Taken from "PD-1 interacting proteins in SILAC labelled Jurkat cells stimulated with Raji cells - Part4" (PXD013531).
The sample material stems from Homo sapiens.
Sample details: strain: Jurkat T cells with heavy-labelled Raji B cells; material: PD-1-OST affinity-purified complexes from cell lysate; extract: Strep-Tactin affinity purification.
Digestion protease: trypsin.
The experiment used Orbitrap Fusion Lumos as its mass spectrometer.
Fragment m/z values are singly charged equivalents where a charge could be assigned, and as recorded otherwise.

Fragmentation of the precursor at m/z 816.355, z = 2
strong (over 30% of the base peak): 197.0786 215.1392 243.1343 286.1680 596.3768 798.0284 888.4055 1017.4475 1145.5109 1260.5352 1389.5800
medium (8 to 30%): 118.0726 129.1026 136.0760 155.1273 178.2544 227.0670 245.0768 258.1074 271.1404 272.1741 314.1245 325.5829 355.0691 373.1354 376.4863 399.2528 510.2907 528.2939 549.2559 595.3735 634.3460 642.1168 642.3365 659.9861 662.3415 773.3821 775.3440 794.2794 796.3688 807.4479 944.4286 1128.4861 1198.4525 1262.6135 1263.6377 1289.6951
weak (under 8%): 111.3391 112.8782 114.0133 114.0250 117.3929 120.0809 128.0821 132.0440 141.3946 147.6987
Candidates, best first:
- LEEDQEDMNELMK[Label:13C(6)15N(2)]: high
Mods: a heavy SILAC label on K13
Calculated monoisotopic mass: 1630.6946 Da
Bond coverage: 11 of 12
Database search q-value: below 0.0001
Species: Homo sapiens
Peak assignments: y1 at 155.13, a2 at 215.14, internal ED-H2O at 227.07, b2 at 243.13, internal ED at 245.08, internal QE at 258.11, y2 at 286.17, internal EDQ at 373.14, y3 at 399.25, y4 at 528.29, y5 at 642.34, y6 at 773.38, y7 at 888.41, y8 at 1017.45, y9-NH3 at 1128.49, y9 at 1145.51, y10 at 1260.54, y11 at 1389.58